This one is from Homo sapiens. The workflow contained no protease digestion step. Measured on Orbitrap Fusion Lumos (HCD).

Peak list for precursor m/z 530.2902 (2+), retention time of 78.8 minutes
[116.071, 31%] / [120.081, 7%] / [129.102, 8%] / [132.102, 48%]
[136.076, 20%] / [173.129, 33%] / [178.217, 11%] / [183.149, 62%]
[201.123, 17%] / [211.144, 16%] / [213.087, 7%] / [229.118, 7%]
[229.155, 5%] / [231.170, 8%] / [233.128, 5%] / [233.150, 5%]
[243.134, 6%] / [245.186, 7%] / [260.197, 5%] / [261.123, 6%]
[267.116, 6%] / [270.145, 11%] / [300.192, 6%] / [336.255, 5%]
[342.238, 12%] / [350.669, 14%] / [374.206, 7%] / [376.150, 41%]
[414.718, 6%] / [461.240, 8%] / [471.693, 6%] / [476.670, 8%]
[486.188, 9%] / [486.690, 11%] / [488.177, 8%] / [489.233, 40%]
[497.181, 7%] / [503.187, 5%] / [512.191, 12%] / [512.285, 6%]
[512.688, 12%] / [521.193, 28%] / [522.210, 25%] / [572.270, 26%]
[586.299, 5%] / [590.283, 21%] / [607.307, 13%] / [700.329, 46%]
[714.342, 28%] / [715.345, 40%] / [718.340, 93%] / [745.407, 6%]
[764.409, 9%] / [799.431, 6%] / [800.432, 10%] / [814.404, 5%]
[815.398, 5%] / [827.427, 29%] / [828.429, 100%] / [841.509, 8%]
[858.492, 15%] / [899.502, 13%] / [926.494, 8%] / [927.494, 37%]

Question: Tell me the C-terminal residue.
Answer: It is leucine or isoleucine (L/I).

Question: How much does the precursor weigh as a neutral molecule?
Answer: The m/z less the proton mass (1.00728), all multiplied by 2, is 1058.566 Da.

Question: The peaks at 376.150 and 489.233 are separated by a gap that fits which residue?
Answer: Peak-to-peak difference 113.083; matches leucine or isoleucine (L/I), residue mass 113.084.

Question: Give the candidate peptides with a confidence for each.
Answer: DPYITQPII (almost certain, 99%)

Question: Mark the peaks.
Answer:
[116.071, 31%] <none> / [120.081, 7%] <none> / [129.102, 8%] <none> / [132.102, 48%] <y1>
[136.076, 20%] <imm Y> / [173.129, 33%] <none> / [178.217, 11%] <none> / [183.149, 62%] <none>
[201.123, 17%] <none> / [211.144, 16%] <none> / [213.087, 7%] <b2> / [229.118, 7%] <none>
[229.155, 5%] <none> / [231.170, 8%] <none> / [233.128, 5%] <none> / [233.150, 5%] <none>
[243.134, 6%] <none> / [245.186, 7%] <y2> / [260.197, 5%] <none> / [261.123, 6%] <none>
[267.116, 6%] <none> / [270.145, 11%] <none> / [300.192, 6%] <none> / [336.255, 5%] <none>
[342.238, 12%] <y3> / [350.669, 14%] <none> / [374.206, 7%] <PYI internal> / [376.150, 41%] <b3>
[414.718, 6%] <none> / [461.240, 8%] <a4> / [471.693, 6%] <none> / [476.670, 8%] <none>
[486.188, 9%] <none> / [486.690, 11%] <none> / [488.177, 8%] <none> / [489.233, 40%] <b4>
[497.181, 7%] <none> / [503.187, 5%] <none> / [512.191, 12%] <none> / [512.285, 6%] <none>
[512.688, 12%] <none> / [521.193, 28%] <none> / [522.210, 25%] <none> / [572.270, 26%] <b5-H2O>
[586.299, 5%] <none> / [590.283, 21%] <b5> / [607.307, 13%] <none> / [700.329, 46%] <b6-H2O>
[714.342, 28%] <none> / [715.345, 40%] <none> / [718.340, 93%] <b6> / [745.407, 6%] <none>
[764.409, 9%] <none> / [799.431, 6%] <none> / [800.432, 10%] <none> / [814.404, 5%] <none>
[815.398, 5%] <b7> / [827.427, 29%] <none> / [828.429, 100%] <none> / [841.509, 8%] <none>
[858.492, 15%] <none> / [899.502, 13%] <none> / [926.494, 8%] <none> / [927.494, 37%] <none>